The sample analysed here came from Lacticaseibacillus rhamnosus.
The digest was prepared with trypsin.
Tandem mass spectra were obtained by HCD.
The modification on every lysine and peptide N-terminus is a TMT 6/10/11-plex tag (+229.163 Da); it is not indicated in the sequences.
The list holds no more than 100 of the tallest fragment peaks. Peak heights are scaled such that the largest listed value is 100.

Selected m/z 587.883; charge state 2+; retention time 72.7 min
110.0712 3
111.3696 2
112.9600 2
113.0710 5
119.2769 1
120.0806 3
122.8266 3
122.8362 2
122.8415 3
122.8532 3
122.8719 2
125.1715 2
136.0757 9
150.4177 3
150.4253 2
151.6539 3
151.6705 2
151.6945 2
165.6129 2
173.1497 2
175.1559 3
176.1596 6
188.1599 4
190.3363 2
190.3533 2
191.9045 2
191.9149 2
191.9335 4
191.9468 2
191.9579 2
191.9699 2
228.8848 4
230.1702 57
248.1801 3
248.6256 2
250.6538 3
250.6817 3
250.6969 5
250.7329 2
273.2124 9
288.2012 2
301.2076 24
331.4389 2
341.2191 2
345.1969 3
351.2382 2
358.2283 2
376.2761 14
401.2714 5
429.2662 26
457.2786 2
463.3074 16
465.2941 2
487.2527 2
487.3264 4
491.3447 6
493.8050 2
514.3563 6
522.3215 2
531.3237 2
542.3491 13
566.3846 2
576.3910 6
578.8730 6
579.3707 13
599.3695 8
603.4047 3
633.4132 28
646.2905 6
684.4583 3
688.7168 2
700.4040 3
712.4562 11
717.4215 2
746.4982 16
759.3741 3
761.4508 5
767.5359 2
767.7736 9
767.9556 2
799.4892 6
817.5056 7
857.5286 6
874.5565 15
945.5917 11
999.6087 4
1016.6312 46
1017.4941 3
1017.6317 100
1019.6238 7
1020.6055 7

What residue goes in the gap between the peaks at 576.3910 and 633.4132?
A gap of 57.0222 fits glycine (G), residue mass 57.0215.

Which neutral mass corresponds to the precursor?
1173.751 Da [(m/z − 1.00728) × 2].

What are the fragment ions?
intact tag 230.1702, a1 273.2124, b1 301.2076, y1 376.2761, a2 401.2714, b2 429.2662, y2 463.3074, a3 514.3563, b3 542.3491, y3 576.3910, precursor-H2O²⁺ 578.8730, precursor-NH3²⁺ 579.3707, b4 599.3695, y4 633.4132, a5 684.4583, b5 712.4562, y5 746.4982, b6 799.4892, y6-NH3 857.5286, y6 874.5565

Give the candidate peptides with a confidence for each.
* AQLGLSK, 0.99

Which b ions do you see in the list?
b1, b2, b3, b4, b5 and b6.

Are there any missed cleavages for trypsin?
No.